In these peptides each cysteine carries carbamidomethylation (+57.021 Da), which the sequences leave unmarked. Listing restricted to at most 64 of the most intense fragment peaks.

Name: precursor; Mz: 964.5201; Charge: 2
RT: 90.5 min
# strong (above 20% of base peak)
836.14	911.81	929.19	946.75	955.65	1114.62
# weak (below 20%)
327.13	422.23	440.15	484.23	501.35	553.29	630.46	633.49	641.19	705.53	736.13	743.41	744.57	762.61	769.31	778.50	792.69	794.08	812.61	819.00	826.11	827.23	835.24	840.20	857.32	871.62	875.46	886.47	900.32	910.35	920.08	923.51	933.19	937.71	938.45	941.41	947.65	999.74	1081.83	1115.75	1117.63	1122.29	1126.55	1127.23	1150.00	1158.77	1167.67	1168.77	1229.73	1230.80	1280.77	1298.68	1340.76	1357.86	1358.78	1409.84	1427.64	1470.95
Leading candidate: EQSLLQDDKQIEQIIK, probability 99%
PTMs: none
Calculated monoisotopic mass: 1927.0262 Da
Intensity explained: 60%
Backbone bonds with an ion: 14 of 15
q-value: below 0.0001
Source protein: Uncharacterized protein SAV1409 (SAV1409, Q99U78)
Position in protein: 183-198
Protein's organism: Staphylococcus aureus
Neutral mass: 1927.026 Da
Stretches of unproven order: I15-K16
Assigned peaks:
  327.13 b3-H2O
  440.15 b4-H2O
  501.35 y4
  553.29 b5-H2O
  630.46 y5
  736.13 y12++
  743.41 y6
  778.50 b13++
  792.69 y13++
  835.24 b14++
  836.14 y14++
  871.62 y7
  900.32 y15++
  929.19 b8
  955.65 precursor-H2O++
  999.74 y8
  1114.62 y9
  1115.75 y9 isotope
  1167.67 b10-H2O
  1168.77 b10-H2O isotope
  1229.73 y10
  1230.80 y10 isotope
  1280.77 b11-H2O
  1298.68 b11
  1340.76 y11-NH3
  1357.86 y11
  1358.78 y11 isotope
  1409.84 b12-H2O
  1427.64 b12
  1470.95 y12

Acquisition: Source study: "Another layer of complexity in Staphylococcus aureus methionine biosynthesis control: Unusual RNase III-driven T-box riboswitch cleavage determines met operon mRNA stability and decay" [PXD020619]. The biological source of the sample is Staphylococcus aureus subsp. aureus str. Newman. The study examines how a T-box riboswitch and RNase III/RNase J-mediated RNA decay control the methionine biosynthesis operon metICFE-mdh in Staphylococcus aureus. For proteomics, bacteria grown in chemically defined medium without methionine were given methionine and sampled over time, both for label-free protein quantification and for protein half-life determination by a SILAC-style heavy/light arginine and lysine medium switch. Proteins were proteolysed with trypsin. MS/MS fragmentation: CID. Fragment tolerance: 0.5 m/z.